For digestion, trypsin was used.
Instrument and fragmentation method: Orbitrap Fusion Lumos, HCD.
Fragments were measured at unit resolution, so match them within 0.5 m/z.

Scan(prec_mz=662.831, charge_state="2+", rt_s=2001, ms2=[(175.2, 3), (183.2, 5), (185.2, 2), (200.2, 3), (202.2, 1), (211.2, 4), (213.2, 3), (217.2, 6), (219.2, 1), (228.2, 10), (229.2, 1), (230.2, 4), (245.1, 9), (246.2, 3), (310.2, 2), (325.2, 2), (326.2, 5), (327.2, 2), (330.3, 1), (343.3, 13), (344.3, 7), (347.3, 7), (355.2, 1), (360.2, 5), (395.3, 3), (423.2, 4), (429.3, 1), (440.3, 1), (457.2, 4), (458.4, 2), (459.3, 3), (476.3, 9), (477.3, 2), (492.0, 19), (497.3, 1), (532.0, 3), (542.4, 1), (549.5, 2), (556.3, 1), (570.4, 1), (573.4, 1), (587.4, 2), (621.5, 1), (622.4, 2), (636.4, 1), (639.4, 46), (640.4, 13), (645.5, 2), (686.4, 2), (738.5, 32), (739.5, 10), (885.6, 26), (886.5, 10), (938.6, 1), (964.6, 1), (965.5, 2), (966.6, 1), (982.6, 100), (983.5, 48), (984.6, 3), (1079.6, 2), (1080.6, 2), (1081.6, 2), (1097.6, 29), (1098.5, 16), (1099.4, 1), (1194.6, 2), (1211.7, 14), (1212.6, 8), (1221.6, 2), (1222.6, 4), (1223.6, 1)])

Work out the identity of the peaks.
m/z 175.2: y1
m/z 200.2: a2
m/z 211.2: b2-NH3
m/z 228.2: b2
m/z 246.2: y2
m/z 326.2: b3-NH3
m/z 343.3: b3
m/z 347.3: y3
m/z 423.2: b4-NH3
m/z 459.3: y4-NH3
m/z 476.3: y4
m/z 477.3: y4 M+1
m/z 492.0: y8^2+
m/z 587.4: b5
m/z 622.4: y5-NH3
m/z 639.4: y5
m/z 640.4: y5 M+1
m/z 686.4: b6
m/z 738.5: y6
m/z 739.5: y6 M+1
m/z 885.6: y7
m/z 886.5: y7 M+1
m/z 965.5: y8-NH3
m/z 966.6: y8-NH3 M+1
m/z 982.6: y8
m/z 983.5: y8 M+1
m/z 1097.6: y9
m/z 1098.5: y9 M+1
m/z 1194.6: y10-NH3
m/z 1211.7: y10
m/z 1212.6: y10 M+1

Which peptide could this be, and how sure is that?
INDPFVYETAR
Match probability: 99%
Alternative assignments: nothing close

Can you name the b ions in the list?
b2, b3, b5 and b6.

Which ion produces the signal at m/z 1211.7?
You are looking at y10 at m/z 1211.7, which corresponds to the last 10 residues (NDPFVYETAR), charge 1+.

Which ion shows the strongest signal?
m/z 982.6 is assigned as y8, that is, the last 8 residues (PFVYETAR), charge 1+.

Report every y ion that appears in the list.
y1, y2, y3, y4, y5, y6, y7, y8, y9 and y10.